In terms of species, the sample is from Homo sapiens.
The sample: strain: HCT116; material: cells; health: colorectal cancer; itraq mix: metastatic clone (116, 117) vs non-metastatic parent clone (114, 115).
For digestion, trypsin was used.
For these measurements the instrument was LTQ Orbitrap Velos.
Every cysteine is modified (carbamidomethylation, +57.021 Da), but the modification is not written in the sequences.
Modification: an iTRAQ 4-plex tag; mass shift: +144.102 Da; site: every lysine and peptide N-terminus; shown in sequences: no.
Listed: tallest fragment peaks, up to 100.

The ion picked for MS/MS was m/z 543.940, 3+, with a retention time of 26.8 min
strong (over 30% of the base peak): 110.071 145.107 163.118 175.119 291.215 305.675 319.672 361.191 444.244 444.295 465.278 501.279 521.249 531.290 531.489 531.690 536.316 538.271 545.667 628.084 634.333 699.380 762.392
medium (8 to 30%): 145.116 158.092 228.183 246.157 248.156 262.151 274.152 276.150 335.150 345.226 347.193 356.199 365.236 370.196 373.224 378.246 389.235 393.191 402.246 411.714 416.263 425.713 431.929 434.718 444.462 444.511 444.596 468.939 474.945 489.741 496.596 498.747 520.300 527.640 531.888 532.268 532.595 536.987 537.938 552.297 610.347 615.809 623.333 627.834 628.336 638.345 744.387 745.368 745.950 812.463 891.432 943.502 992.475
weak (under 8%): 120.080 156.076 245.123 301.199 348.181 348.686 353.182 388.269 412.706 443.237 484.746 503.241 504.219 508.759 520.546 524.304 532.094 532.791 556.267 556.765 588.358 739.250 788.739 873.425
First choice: EVAGHTEQLQMSR (very strong)
Modifications: only the fixed ones | Intensity explained: 39% | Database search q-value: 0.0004 | Protein's organism: Homo sapiens | Precursor neutral mass: 1628.798 Da | Order not shown by the fragments: A3-G4
Peak identities:
- 175.119: y1
- 262.151: y2
- 393.191: y3
- 521.249: y4
- 634.333: y5
- 762.392: y6
- 891.432: y7
- 992.475: y8
- 274.152: b1
- 373.224: b2
- 501.279: b4
- 319.672: b5(2+)
- 370.196: b6(2+)
- 434.718: b7(2+)
- 498.747: b8(2+)
- 158.092: y1-17
- 245.123: y2-17
- 503.241: y4-18
- 504.219: y4-17
- 744.387: y6-18
- 745.368: y6-17
- 873.425: y7-18
- 556.267: y9-18(2+)
- 556.765: y9-17(2+)
- 361.191: b6-18(2+)
- 425.713: b7-18(2+)
- 489.741: b8-18(2+)
- 246.157: a1
- 345.226: a2
- 416.263: a3
- 537.938: prec-18(3+)
- 538.271: prec-17(3+)
- 110.071: immonium H